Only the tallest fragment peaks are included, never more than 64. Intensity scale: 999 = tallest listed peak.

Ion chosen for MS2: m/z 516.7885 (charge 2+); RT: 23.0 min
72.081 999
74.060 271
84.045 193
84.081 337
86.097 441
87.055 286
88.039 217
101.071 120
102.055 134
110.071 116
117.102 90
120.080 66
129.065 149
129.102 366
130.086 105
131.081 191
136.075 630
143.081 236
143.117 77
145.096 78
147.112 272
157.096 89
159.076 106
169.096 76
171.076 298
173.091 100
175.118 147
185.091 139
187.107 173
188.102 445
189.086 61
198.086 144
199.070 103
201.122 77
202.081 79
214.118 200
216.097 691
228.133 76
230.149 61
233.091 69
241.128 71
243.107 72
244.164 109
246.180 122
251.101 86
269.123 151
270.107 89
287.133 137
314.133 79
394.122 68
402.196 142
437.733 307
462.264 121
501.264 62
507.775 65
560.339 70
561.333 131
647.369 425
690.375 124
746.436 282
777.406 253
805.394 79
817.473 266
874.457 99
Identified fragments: 147.112 (y1), 246.180 (y2), 560.339 (y5), 647.369 (y6), 746.436 (y7), 817.473 (y8), 216.097 (b2), 287.133 (b3), 129.102 (y1-H2O), 130.086 (y1-NH3), 198.086 (b2-H2O), 199.070 (b2-NH3), 269.123 (b3-H2O), 270.107 (b3-NH3), 87.055 (a1), 188.102 (a2), 507.775 (precursor-H2O++), 402.196 (VSTN internal), 72.081 (imm(V)), 74.060 (imm(T)), 84.081 (imm(K-NH3))
Best match: NTAVSTNVVK
How sure: 99%
Lower-ranked matches: n/a
Modified residues: none
Precursor mass error: +1.3 ppm
Intensity explained: 48%
Bond coverage: 6 of 9
Protein match: peptidylprolyl isomerase (FKBP15, A0A671YV90)
Location: 1217-1226
Protein's organism: Sparus aurata
Neutral mass: 1031.562 Da
Residues whose order the peaks leave open: N1-T2, T6-V8

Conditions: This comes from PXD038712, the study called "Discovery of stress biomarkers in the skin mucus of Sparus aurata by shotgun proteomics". Source organism: Sparus aurata. Experimental condition: material: skin mucus; treatment: hypoxia. Cleaved with trypsin. What were the spectra measured on? Q Exactive.